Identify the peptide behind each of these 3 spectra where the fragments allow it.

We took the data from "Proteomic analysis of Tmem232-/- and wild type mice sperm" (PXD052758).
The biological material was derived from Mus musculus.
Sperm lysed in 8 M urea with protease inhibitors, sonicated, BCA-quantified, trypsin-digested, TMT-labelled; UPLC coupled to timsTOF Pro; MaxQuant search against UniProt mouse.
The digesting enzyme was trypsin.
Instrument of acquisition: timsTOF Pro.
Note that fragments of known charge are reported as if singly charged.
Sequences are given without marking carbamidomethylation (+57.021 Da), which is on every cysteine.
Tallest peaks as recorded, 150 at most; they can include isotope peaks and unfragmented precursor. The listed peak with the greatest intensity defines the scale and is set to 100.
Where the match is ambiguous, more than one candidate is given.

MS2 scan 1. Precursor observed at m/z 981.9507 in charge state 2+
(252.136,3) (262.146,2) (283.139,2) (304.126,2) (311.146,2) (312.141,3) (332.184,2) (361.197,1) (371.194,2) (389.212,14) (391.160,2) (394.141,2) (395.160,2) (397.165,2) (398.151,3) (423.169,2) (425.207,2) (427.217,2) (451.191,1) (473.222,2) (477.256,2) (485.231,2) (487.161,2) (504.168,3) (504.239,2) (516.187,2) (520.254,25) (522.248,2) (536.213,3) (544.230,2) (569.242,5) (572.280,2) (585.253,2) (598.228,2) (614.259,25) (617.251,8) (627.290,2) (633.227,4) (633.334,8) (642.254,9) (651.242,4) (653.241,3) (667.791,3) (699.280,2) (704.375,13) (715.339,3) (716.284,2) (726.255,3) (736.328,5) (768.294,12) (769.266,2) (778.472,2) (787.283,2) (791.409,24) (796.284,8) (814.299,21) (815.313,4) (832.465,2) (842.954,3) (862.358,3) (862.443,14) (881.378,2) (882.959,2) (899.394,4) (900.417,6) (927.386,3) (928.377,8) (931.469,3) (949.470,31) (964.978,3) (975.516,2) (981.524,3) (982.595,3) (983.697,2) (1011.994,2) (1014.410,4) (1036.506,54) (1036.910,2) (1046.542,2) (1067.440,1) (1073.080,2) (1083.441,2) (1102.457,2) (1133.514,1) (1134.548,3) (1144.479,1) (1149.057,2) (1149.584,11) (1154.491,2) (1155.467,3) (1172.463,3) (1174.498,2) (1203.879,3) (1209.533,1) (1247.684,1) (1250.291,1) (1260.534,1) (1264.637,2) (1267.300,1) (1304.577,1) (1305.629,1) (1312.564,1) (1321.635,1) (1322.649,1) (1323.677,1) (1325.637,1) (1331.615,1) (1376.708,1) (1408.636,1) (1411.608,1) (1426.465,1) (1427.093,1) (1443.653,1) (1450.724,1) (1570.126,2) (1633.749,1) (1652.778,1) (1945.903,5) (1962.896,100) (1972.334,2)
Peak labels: y4+ 389.212 | y5+ 520.254 | y6+ 633.334 | y7+ 704.375 | y8+ 791.409 | y9+ 862.443 | y10+ 949.470 | y11+ 1036.506 | y12+ 1149.584 | y13+ 1264.637 | y14+ 1321.635 | y17+ 1652.778 | y18++ 900.417 | b5+ 642.254 | b6+ 699.280 | b7+ 814.299 | b8+ 927.386 | b9+ 1014.410 | b14+ 1443.653 | y10-H2O+ 931.469 | b7-H2O+ 796.284 | b10-H2O+ 1083.441 | b11-H2O+ 1154.491 | b13-H2O+ 1312.564 | a2+ 283.139 | a5+ 614.259 | a8+ 899.394 | parent+ 1962.896 | y14+ iso1 1322.649
Assignment: YFD(-18.01)SFGDLSSASAIMGNAK (50%); or YFDS(-18.01)FGDLSSASAIMGNAK (35%); or something unlisted (15%)
Same sequence; the site is what is uncertain.

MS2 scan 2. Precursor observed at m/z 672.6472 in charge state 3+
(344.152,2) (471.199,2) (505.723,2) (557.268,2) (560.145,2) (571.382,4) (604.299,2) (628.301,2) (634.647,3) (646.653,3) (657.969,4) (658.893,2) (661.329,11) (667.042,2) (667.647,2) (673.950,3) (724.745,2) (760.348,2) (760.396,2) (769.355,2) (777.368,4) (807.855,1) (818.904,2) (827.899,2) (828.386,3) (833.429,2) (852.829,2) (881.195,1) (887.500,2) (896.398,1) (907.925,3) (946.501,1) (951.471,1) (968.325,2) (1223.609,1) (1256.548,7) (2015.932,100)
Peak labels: y6+ 661.329 | y7+ 760.396 | y14++ 777.368 | y15++ 827.899 | b11+ 1256.548 | parent+ 2015.932
Assignment: DFVTNLVNSLDVGSDNIR with a calcium ion in place of two protons (+37.947 Da) (unlocalised) (40%); or something unlisted (60%)

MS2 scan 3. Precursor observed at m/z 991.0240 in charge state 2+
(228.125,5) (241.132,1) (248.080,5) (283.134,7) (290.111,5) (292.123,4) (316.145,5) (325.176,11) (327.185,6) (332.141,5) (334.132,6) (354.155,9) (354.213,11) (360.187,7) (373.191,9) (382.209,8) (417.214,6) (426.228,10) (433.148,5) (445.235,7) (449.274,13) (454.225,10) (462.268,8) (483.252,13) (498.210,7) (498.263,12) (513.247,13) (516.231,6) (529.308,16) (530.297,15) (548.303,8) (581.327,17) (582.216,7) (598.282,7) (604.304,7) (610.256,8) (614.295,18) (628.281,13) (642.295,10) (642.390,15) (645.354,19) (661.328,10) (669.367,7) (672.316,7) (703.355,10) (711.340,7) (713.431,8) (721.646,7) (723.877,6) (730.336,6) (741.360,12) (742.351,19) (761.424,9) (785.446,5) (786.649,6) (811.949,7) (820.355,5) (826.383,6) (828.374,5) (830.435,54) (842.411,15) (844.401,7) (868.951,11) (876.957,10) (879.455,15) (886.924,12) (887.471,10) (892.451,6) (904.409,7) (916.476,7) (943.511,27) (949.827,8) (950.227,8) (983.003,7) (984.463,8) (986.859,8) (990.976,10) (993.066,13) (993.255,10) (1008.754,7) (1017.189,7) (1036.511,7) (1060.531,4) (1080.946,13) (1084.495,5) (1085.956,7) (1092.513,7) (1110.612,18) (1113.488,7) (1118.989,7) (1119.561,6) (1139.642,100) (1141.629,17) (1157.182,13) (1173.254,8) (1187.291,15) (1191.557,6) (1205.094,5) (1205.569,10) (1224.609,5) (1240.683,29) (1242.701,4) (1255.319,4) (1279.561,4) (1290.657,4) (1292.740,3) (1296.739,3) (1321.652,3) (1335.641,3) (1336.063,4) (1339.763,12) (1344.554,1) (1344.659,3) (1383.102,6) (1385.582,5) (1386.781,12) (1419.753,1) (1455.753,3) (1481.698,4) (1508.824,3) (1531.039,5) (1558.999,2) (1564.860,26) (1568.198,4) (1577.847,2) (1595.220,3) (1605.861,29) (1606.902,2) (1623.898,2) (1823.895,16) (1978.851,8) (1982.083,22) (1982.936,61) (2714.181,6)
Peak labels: y5+ 529.308 | y8+ 830.435 | y9+ 943.511 | y11+ 1139.642 | y12+ 1240.683 | y13+ 1339.763 | y15+ 1564.860 | y17++ 876.957 | b6+ 642.295 | b7+ 741.360 | b8+ 842.411 | a6+ 614.295 | internal-GPQV 382.209
Assignment: DIMGPQVTPVLSVDTRPVG (90%)
Source protein: Epididymis-specific alpha-mannosidase (Man2b2, O54782)
Termini: one end was not made by the enzyme